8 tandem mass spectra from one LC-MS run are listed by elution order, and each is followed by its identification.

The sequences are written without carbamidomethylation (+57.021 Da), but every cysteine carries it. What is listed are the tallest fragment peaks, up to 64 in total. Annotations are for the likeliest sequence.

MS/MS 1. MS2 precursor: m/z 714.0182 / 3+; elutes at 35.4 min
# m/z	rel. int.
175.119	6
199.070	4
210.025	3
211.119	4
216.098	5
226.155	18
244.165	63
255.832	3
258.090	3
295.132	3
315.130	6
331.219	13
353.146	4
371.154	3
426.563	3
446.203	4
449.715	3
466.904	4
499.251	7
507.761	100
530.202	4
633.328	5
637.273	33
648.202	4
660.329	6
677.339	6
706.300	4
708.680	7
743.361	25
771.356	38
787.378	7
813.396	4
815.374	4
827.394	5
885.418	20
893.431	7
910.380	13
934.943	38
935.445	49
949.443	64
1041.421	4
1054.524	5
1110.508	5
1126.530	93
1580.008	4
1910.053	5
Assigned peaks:
216.10  a2
226.16  y2-H2O
244.17  y2
258.09  PC internal
315.13  b3
499.25  y9-NH3^2+
507.76  y9^2+
677.34  b12^2+
787.38  y7
815.37  b7
1126.53  b10
Interpretation: NEAACRLPVDARPCTGQPK
Chance of being right: 90%
PTMs: only the fixed ones | Calculated mass: 2139.0313 Da | Matched intensity: 43% | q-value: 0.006 | Neutral mass: 2139.033 Da

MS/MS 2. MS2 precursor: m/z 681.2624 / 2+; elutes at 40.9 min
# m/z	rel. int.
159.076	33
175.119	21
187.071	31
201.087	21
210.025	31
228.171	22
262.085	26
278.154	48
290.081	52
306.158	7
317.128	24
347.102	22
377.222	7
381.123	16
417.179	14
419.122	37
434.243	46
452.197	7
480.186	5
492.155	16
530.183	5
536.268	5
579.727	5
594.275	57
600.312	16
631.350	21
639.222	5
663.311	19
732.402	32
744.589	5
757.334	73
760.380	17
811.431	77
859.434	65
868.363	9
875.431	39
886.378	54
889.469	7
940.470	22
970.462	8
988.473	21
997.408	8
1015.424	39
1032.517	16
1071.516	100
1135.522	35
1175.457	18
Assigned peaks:
159.08  a2
187.07  b2
278.15  y2
317.13  CGV internal
347.10  b3
377.22  y3
381.12  YCG internal
419.12  ECE internal
434.24  y4
594.28  y5
757.33  y6
868.36  y7-H2O
886.38  y7
997.41  y8-H2O
1015.42  y8
1175.46  y9
Interpretation: GECEEYCGVMK
Chance of being right: 99%
PTMs: only the fixed ones | Calculated mass: 1360.5098 Da | Matched intensity: 41% | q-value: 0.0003 | Neutral mass: 1360.510 Da

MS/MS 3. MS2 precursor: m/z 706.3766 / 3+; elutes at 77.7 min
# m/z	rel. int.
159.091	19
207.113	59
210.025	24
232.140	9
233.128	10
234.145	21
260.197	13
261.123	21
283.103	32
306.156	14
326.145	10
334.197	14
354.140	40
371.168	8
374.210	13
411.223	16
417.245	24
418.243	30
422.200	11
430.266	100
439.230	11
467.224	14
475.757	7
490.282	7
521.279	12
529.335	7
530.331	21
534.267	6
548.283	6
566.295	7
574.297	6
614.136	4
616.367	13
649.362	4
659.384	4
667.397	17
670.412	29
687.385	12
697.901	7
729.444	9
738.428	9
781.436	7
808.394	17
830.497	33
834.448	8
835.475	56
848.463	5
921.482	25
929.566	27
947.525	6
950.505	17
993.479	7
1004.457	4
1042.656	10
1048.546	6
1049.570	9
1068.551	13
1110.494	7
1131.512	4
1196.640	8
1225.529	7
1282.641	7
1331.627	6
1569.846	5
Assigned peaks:
207.11  a2
306.16  PAH internal
334.20  y6^2+
374.21  PYI internal
417.25  y4
418.24  y8^2+
475.76  y9^2+
521.28  PYIF internal
530.33  y5
548.28  b6
667.40  y6
738.43  y7
808.39  b8
835.48  y8
921.48  b9
950.51  y9
1049.57  y10
1068.55  b10
1196.64  y11
1282.64  b12
1569.85  y14
Interpretation: SFGGAKPYIFVDPAHIAQAK
Chance of being right: 99%
PTMs: none | Calculated mass: 2116.1106 Da | Matched intensity: 38% | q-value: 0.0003 | Neutral mass: 2116.108 Da

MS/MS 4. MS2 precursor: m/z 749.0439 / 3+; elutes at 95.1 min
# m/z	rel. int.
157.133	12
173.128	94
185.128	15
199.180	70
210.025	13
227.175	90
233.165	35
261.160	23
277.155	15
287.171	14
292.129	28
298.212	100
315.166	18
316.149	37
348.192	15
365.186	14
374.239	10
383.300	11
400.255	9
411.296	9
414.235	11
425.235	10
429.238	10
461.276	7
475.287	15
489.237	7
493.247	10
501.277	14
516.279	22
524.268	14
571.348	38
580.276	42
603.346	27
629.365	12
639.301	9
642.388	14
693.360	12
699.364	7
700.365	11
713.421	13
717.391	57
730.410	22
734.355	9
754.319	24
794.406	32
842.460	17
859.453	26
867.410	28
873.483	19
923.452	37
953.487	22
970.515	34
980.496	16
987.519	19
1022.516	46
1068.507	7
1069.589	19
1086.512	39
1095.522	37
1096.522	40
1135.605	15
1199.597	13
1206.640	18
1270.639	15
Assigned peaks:
233.17  a2
261.16  b2
374.24  y3
475.29  y4
603.35  y6
700.37  y7-NH3
717.39  y7
873.48  y9
987.52  y10
Interpretation: FLYQYEAETLNGVNGATNLK
Chance of being right: 90%
PTMs: none | Calculated mass: 2244.1063 Da | Matched intensity: 14% | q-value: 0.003 | Neutral mass: 2244.110 Da
Another precursor seems to contribute: LLALYETISQAM(ox)K (2+), giving b2 227.18, b3 298.21, y3 365.19, b4 411.30, y4 493.25, y5 580.28, y6 693.36, y7 794.41, y8 923.45, y9 1086.51, y10 1199.60, y11 1270.64

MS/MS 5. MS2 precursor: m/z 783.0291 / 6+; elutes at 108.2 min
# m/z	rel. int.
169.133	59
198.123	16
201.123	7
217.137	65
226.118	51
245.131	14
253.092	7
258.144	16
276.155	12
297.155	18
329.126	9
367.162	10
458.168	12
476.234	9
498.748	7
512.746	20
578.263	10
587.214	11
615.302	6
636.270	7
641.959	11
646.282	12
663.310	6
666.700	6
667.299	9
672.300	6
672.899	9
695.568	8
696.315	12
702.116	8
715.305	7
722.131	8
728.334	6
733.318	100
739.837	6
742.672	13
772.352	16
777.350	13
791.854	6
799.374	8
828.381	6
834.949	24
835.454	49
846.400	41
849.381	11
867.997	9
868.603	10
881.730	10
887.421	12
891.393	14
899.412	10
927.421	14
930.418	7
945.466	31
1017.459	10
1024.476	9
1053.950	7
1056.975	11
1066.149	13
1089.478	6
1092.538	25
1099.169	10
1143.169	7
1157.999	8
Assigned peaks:
198.12  PQ-CO internal
201.12  TV internal
217.14  a2
226.12  PQ internal
245.13  b2
253.09  HD internal
258.14  y2-H2O
276.16  y2
297.16  PQA internal
329.13  PCA internal
367.16  y6^2+
458.17  PCAE internal
476.23  y4
587.21  PCAEE internal
615.30  y10^2+
636.27  y5
646.28  PQASFD internal
715.31  y6-H2O
733.32  y6
846.40  y7
849.38  b15-NH3^2+
899.41  b16-H2O^2+
945.47  y8
1053.95  y17^2+
1089.48  y18^2+
1092.54  y9
1158.00  y19^2+
Interpretation: IMPQASFDQLHMVSETVHDVLHACCKDEQGHFVLPCAEEK
Chance of being right: 90%
PTMs: only the fixed ones | Calculated mass: 4692.1328 Da | Matched intensity: 53% | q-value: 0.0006 | Neutral mass: 4692.131 Da

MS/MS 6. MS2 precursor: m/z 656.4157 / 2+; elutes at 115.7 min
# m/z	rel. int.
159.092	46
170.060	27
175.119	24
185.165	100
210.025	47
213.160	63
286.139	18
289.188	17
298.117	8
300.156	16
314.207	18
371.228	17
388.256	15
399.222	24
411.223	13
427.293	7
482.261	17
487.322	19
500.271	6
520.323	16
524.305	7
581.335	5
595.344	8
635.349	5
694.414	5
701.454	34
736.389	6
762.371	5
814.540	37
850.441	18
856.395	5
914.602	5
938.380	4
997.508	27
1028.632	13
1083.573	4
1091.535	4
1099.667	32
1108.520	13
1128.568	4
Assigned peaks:
185.17  a2
213.16  b2
286.14  ADV internal
289.19  y3
300.16  LAD internal
314.21  VLT internal
371.23  y4-NH3
388.26  y4
399.22  b4
427.29  VLTI internal
487.32  y5
694.41  b7-H2O
701.45  y7
814.54  y8
1028.63  y10
1099.67  y11
Interpretation: VLADVLTIVVAAK
Chance of being right: 99%
PTMs: none | Calculated mass: 1310.8173 Da | Matched intensity: 57% | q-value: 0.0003 | Neutral mass: 1310.817 Da

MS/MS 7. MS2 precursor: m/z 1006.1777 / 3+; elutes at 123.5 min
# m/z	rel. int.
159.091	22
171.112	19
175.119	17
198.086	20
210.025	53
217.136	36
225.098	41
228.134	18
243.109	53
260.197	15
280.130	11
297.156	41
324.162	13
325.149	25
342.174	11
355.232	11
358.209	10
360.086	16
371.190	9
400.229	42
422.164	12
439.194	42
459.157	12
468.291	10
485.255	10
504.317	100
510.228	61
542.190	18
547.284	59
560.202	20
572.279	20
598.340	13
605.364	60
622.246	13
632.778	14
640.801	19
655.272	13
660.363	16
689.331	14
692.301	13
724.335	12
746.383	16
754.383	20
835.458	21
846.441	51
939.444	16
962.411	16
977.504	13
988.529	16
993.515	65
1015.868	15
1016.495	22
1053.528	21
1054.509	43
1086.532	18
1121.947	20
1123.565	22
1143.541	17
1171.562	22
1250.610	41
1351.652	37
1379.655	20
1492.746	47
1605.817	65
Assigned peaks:
225.10  b2-H2O
243.11  b2
260.20  y2
324.16  b3-H2O
325.15  b3-NH3
342.17  b3
358.21  PFI internal
439.19  b4-NH3
504.32  y4
510.23  b5-NH3
605.36  y5
640.80  b12-H2O^2+
754.38  b14-NH3^2+
835.46  y7
1143.54  b11-H2O
1250.61  y11
1379.66  y12
1492.75  y13
1605.82  y14
Interpretation: QNVNAEASIFSHIIIEANTETETPFIK
Chance of being right: 90%
PTMs: none | Calculated mass: 3015.5189 Da | Matched intensity: 40% | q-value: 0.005 | Neutral mass: 3015.511 Da

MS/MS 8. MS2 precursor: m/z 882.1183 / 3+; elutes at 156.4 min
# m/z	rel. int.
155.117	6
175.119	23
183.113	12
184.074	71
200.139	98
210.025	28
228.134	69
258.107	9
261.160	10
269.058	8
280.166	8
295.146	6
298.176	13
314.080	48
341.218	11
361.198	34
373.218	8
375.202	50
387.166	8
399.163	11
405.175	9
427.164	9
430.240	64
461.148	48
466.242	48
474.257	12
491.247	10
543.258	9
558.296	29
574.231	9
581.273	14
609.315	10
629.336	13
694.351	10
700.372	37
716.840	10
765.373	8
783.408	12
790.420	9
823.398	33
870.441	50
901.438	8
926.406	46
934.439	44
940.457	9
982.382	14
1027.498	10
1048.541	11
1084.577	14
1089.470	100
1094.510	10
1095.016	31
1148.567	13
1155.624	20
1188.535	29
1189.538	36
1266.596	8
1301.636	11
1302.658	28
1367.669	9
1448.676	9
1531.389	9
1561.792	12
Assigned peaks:
175.12  y1
200.14  a2
228.13  b2
280.17  SPL-H2O internal
298.18  SPL internal
373.22  y3
375.20  b3
430.24  y4
558.30  y5
629.34  y6
700.37  y7
783.41  y8-CH4SO
870.44  y9-CH4SO
934.44  y9
1084.58  y11-CH4SO
1148.57  y11
1561.79  y16-CH4SO
Interpretation: NIFFSPLSISTAFATLSM(ox)AAQGPTR
Chance of being right: 90%
PTMs: oxidation on M18 | Calculated mass: 2643.3367 Da | Matched intensity: 38% | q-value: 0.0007 | Neutral mass: 2643.333 Da

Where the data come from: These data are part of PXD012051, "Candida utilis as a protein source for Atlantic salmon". This sample is of Salmo salar origin. The peptides come from proteins digested with trypsin. Instrument used: Q Exactive.